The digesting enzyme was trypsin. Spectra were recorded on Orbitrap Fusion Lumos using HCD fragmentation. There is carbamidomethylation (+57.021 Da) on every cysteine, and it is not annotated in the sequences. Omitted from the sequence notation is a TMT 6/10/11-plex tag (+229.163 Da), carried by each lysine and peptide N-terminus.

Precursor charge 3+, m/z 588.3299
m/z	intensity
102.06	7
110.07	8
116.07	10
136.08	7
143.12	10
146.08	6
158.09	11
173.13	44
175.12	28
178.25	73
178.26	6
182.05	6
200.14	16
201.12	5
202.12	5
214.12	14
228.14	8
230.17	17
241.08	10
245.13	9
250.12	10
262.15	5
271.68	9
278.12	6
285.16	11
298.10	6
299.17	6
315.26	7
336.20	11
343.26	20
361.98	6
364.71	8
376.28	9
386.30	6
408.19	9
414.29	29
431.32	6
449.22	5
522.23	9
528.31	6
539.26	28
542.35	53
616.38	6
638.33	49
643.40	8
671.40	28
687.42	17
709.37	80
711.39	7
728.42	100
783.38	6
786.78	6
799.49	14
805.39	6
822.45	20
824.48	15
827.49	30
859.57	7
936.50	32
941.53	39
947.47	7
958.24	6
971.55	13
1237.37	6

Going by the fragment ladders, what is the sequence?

With m/z 588.3299 and charge 3+, the precursor has a neutral mass of 1761.968 Da.

Starting from water plus a proton (19.018), the y series reads from the C-terminus:
y1 175.12: +156.10 = R
y2 262.15: +87.03 = S
y4 539.26: +277.11 = a gap, perhaps N + Y
y5 638.33: +99.07 = V
y6 709.37: +71.04 = A
y7 822.45: +113.08 = L/I
y8 936.50: +114.05 = N
The last y ion falls 826.48 short of MH+, which corresponds to an unresolved gap

b ions, from the N-terminus, starting at a proton (1.007):
b1 343.26: +342.25 = L/I with the terminal +229.16
b2 414.29: +71.03 = A
b3 542.35: +128.06 = Q
b4 671.40: +129.05 = E
b5 728.42: +57.02 = G
b6 827.49: +99.07 = V
b7 941.53: +114.04 = N

These steps get as far as LAQEGVNLAV[gap 277.11]SR, leaving the gaps open. I and L are not distinguished.

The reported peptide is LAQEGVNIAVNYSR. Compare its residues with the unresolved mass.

277.11: NY, 277.106 by calculation
Whole peptide: calculated 1761.958 Da, measured 1761.968.

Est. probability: 0.99
What each peak is: imm E (102.06), imm Y (136.08), y1-NH3 (158.09), y1 (175.12), int NI-CO (200.14), int VN (214.12), int NI (228.14), cleaved tag (230.17), y2-NH3 (245.13), int NY-CO (250.12), y2 (262.15), int NY (278.12), int AVN (285.16), int NIA (299.17), a1 (315.26), b1 (343.26), a2 (386.30), y3-NH3 (408.19), b2 (414.29), y4-NH3 (522.23), y4 (539.26), b3 (542.35), y5 (638.33), a4 (643.40), b4 (671.40), y6 (709.37), b5-NH3 (711.39), b5 (728.42), a6 (799.49), y7 (822.45), b6 (827.49), y8 (936.50), b7 (941.53)